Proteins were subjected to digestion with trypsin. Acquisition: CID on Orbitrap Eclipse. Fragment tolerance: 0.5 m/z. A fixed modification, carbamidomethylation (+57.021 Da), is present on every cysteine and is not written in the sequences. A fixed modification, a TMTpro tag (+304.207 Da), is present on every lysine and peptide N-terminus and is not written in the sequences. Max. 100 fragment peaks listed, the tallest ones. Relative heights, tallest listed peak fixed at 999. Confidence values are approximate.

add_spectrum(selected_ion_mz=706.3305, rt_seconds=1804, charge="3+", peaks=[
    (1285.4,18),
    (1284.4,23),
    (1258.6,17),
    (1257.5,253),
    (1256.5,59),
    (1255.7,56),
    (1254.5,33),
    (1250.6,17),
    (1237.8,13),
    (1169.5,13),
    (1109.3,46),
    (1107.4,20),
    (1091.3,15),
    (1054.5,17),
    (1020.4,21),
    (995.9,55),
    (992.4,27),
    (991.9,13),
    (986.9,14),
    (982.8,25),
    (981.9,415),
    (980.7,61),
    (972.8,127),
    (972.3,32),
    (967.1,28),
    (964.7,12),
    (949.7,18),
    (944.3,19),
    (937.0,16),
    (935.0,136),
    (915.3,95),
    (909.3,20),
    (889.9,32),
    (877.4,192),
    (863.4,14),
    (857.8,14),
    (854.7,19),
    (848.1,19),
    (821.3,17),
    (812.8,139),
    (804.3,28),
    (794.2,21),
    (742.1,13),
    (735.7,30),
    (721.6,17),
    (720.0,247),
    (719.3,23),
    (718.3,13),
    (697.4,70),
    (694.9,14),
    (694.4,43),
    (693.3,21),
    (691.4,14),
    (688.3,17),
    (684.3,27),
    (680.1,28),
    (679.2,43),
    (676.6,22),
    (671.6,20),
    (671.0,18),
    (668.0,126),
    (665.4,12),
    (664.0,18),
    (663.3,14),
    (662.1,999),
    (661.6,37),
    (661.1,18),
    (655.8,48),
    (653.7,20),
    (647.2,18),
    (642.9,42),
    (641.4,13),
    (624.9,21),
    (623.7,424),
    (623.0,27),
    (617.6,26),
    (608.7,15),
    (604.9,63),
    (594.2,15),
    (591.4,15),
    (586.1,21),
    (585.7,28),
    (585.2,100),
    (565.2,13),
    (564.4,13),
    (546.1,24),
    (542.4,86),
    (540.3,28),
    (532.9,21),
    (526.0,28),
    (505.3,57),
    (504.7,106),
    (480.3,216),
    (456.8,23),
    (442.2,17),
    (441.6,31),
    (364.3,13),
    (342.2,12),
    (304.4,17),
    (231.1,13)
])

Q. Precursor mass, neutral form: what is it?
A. The neutral mass is 2115.970 Da, from (m/z − 1.00728) × 3.

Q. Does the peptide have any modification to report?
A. No.

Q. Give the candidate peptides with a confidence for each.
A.
  KRDAEDDGEEDDD (0.99)

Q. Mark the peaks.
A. b12 3+ or b6 2+ 662.1 | b11 3+ 623.7 | b7 2+ 720.0 | b7 3+ 480.3 | b10 2+ 877.4 | b9 2+ 812.8 | b11 2+ 935.0 | b3 2+ 504.7 | b9 3+ 542.4 | b5 2+ 604.9 | a3 980.7 | y10 1109.3 | y6 679.2 | b4 2+ 540.3 | b12 2+ 992.4 | y7 794.2